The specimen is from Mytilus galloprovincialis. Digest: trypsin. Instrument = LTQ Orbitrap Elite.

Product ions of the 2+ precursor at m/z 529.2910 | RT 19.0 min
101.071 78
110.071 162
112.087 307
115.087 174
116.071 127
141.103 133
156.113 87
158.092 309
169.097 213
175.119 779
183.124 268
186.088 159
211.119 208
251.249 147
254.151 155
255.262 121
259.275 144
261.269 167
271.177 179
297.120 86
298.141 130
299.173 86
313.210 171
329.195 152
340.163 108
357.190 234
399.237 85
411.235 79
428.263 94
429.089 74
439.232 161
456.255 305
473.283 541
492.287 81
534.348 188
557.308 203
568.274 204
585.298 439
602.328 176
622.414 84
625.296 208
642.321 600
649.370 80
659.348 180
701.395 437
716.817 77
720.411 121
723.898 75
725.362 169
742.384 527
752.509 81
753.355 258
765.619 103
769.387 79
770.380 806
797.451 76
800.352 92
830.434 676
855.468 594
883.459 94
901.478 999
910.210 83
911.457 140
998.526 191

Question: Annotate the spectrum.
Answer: 901.478: y8, 770.380: b7, 175.119: y1, 830.434: y7, 642.321: b6, 855.468: a8, 473.283: y4, 742.384: a7, 585.298: b5, 701.395: y6, 158.092: y1-NH3, 112.087: imm R-NH3, 456.255: b4, 753.355: b7-NH3, 357.190: b3, 625.296: b6-NH3, 211.119: b2-NH3, 568.274: b5-NH3, 557.308: a5, 271.177: y2-NH3, 602.328: y5, 439.232: b4-NH3, 186.088: internal-GQ, 329.195: a3, 340.163: b3-NH3, 428.263: a4, 883.459: b8, 299.173: internal-GQL, 399.237: y3-NH3, 101.071: imm Q

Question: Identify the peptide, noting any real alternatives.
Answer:
#1 RAEVEGQLR: firm